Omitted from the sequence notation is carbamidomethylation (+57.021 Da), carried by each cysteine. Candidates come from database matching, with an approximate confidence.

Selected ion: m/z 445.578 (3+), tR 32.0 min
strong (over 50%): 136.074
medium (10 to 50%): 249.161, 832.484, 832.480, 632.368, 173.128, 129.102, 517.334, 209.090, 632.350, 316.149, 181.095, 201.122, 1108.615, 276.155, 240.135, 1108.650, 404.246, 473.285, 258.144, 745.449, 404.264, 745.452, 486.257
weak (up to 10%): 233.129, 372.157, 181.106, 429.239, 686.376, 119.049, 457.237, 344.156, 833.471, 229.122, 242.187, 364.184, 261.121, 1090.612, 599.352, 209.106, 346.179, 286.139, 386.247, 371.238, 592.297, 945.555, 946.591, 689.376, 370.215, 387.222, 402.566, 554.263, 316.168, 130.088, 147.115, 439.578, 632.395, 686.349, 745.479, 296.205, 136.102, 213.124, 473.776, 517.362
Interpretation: EPYLSLDIKEK
Reliability: very high
Elemental formula: C61H99N13O20; Intensity explained: 61%; Cleavages seen: 10 of 10; Protein's organism: Mus musculus; Neutral mass: 1333.712 Da
What each peak is: 147.12 y1 +K; 276.16 y2 +E; 404.25 y3 +K; 517.33 y4 +I; 632.37 y5 +D; 745.45 y6 +L; 832.48 y7 +S; 945.56 y8 +L; 473.29 y8++; 1108.62 y9 +Y; 370.22 y9+++; 402.57 y10+++ +P; 129.10 y1-H2O; 130.09 y1-NH3; 258.14 y2-H2O; 386.25 y3-H2O; 387.22 y3-NH3; 1090.61 y9-H2O; 209.09 b2-H2O; 372.16 b3-H2O; 439.58 precursor-H2O+++; 173.13 int LS-CO; 201.12 int LS; 242.19 int IK; 316.15 int SLD; 346.18 int YLS-H2O; 364.18 int YLS; 486.26 int DIKE; 136.07 imm. Y

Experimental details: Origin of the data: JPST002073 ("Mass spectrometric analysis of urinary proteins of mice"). Sample source (organism): Mus musculus. Peptides were generated by digestion with trypsin. The mass spectrometer used for acquisition was TripleTOF 5600.